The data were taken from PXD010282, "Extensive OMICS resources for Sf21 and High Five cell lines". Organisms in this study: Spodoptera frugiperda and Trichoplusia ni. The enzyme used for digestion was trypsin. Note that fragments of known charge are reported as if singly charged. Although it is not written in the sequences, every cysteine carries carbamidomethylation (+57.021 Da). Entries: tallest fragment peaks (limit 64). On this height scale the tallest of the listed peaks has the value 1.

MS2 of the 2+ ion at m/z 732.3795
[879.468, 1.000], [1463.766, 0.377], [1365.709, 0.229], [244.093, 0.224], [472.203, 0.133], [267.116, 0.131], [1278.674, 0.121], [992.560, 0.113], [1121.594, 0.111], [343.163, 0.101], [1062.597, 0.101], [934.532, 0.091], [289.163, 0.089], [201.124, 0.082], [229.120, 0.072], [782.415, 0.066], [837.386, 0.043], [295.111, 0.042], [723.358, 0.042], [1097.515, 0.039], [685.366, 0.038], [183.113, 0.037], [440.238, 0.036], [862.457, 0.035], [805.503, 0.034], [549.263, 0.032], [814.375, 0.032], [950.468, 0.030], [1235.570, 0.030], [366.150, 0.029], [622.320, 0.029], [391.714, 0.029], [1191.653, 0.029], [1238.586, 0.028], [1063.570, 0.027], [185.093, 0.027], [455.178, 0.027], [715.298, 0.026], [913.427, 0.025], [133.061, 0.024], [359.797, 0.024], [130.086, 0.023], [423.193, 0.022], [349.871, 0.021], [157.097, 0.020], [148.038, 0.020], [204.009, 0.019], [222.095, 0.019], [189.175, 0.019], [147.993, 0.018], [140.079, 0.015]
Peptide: DQVELPPPAIDNR (confident)
Modifications: none
Elemental formula: C63H102N18O22
Monoisotopic mass: 1462.7416 Da
Mass error: +1.9 ppm
Cleavages seen: 7 of 12
Order not fixed by the main ion series: D1-Q2, P8-D11, N12-R13
Assigned peaks: 879.47 (y8), 244.09 (b2), 472.20 (b4), 992.56 (y9), 1121.59 (y10), 343.16 (b3), 289.16 (y2), 201.12 (internal-VE-CO), 229.12 (internal-VE), 782.42 (y7), 685.37 (y6), 440.24 (y8++), 862.46 (y8-NH3), 391.71 (y7++), 455.18 (b4-NH3)